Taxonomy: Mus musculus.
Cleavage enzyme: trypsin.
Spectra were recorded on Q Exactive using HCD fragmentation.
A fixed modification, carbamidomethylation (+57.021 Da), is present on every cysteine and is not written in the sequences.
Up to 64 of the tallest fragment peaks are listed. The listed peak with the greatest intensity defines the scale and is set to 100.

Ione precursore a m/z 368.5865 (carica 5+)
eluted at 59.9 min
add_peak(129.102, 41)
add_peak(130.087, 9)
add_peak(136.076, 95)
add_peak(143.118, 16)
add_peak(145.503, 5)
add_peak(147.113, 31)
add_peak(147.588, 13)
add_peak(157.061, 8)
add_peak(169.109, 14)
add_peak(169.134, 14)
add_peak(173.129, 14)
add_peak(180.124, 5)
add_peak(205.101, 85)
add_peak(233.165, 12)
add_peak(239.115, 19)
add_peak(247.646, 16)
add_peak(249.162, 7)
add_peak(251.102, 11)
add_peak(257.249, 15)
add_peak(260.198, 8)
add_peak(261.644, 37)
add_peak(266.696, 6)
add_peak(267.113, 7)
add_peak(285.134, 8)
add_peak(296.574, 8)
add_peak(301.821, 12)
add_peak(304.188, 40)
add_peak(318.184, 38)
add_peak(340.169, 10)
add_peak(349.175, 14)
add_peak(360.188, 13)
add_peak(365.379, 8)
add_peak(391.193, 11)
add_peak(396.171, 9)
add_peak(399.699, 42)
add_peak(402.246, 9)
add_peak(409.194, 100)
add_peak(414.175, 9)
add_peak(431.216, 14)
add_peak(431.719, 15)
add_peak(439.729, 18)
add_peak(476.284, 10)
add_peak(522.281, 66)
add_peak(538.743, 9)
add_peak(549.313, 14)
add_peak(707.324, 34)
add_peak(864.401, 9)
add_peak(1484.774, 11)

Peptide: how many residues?
The peptide has 14 residues.

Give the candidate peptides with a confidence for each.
{"HRDILQDYTHEFHK": "99%"}

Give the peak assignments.
y1-18 at 129.102, y1-17 at 130.087, immonium Y at 136.076, y1 at 147.113, b2(2+) at 147.588, b3(2+) at 205.101, int. TH at 239.115, b4(2+) at 261.644, int. FH at 285.134, b5(2+) at 318.184, y5-18(2+) at 340.169, y5(2+) at 349.175, y6(2+) at 399.699, b3 at 409.194, int. HEF at 414.175, b7-17(2+) at 431.216, b7-17(2+) isotope at 431.719, b7(2+) at 439.729, b4 at 522.281, y8(2+) at 538.743

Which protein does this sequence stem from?
Golgi SNAP receptor complex member 1 (Gosr1, O88630), residues 111 to 124.